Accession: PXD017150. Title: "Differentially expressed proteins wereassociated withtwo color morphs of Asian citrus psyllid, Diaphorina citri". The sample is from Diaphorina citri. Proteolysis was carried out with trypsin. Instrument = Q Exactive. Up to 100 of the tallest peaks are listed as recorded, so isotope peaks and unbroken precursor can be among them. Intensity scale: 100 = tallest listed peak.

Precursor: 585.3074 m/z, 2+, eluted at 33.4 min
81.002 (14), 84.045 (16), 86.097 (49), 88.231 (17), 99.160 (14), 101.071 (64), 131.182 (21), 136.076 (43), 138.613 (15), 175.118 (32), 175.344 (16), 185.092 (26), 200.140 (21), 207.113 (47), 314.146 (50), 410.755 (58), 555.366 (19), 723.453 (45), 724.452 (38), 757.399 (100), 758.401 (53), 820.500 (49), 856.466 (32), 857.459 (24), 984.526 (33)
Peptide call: ANQVGPWIER (prob. 0.90)
Formula: C52H80N16O15 | Theoretical neutral mass: 1168.5989 Da | Precursor mass error: +1.1 ppm | Bond coverage: 4 of 9 | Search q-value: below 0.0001 | From protein: Alpha-actinin, sarcomeric (LOC103514051, A0A3Q0J343) | Position in protein: 346-355 | Taxon: Diaphorina citri | Observed mass: 1168.600 Da
Explained peaks:
| m/z | ion |
|---|---|
| 84.045 | imm E-H2O |
| 86.097 | imm L/I |
| 101.071 | imm Q |
| 175.118 | y1 |
| 314.146 | b3 |
| 757.399 | y6 |
| 758.401 | y6 iso1 |
| 856.466 | y7 |
| 984.526 | y8 |